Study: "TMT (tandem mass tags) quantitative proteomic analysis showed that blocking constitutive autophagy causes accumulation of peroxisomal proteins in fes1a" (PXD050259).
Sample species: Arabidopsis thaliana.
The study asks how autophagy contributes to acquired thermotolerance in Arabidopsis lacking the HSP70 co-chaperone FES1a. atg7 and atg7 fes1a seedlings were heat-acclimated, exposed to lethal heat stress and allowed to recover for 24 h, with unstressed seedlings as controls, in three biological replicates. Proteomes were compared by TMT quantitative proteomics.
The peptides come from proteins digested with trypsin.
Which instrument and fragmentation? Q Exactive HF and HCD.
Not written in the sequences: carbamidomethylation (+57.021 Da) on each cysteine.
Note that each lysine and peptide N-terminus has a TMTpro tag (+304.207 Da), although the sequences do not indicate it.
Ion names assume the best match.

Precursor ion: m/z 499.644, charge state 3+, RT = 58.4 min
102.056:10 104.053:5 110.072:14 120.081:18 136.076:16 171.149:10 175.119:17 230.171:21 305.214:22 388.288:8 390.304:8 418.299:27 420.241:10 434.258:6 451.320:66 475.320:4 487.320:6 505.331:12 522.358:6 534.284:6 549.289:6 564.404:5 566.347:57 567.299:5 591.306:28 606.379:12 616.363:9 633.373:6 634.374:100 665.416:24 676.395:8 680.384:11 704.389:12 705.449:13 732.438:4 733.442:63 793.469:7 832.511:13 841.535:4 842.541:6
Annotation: 451.320 y1 +K; 566.347 y2 +D; 665.416 y3 +V; 418.299 b1 +I; 505.331 b2 +S; 634.374 b3 +E; 733.442 b4 +V; 832.511 b5 +V; 487.320 b2-H2O; 616.363 b3-H2O; 390.304 a1; 606.379 a3; 705.449 a4; 102.056 immonium E; 305.214 intact tag
Peptide candidates:
* ISEVVVDK [99%]
Mods: only the fixed ones; Elemental formula: C55[13C]14H119N11[15N]4O20; Residues the ladder does not order: none